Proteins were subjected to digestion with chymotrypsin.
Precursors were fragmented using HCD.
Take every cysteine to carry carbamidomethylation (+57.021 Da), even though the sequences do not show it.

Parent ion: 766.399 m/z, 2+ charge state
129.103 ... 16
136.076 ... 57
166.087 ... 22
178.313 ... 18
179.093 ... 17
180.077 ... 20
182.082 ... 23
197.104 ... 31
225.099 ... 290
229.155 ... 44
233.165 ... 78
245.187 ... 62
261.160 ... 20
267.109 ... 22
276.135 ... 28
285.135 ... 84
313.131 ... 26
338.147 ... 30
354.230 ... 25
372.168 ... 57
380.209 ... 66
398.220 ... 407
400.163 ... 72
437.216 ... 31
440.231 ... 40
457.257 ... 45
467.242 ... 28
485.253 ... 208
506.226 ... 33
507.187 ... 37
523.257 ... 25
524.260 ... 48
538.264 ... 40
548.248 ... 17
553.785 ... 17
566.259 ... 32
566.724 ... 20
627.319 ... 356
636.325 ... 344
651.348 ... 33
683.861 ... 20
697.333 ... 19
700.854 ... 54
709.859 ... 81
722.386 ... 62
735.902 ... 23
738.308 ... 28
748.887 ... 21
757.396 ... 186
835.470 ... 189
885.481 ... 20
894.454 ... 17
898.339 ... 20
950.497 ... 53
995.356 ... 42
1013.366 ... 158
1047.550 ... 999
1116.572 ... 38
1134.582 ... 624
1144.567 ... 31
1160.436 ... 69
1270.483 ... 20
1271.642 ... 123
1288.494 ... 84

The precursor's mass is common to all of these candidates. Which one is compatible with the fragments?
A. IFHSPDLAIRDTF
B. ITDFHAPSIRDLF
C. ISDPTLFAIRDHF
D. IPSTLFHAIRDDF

Option A. Matched b and y fragment ions: 16 for A, 4 for B, 3 for C and 4 for D.

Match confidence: near certain, 99%
Fragment ions: 166.087 [y1], 538.264 [y4], 651.348 [y5], 722.386 [y6], 835.470 [y7], 950.497 [y8], 1047.550 [y9], 1134.582 [y10], 1271.642 [y11], 636.325 [y11++], 709.859 [y12++], 261.160 [b2], 398.220 [b3], 485.253 [b4], 697.333 [b6], 683.861 [b12++], 1116.572 [y10-H2O], 627.319 [y11-H2O++], 700.854 [y12-H2O++], 380.209 [b3-H2O], 467.242 [b4-H2O], 233.165 [a2], 457.257 [a4], 757.396 [precursor-H2O++], 197.104 [HS-CO internal], 225.099 [HS internal], 285.135 [FH internal], 372.168 [FHS internal]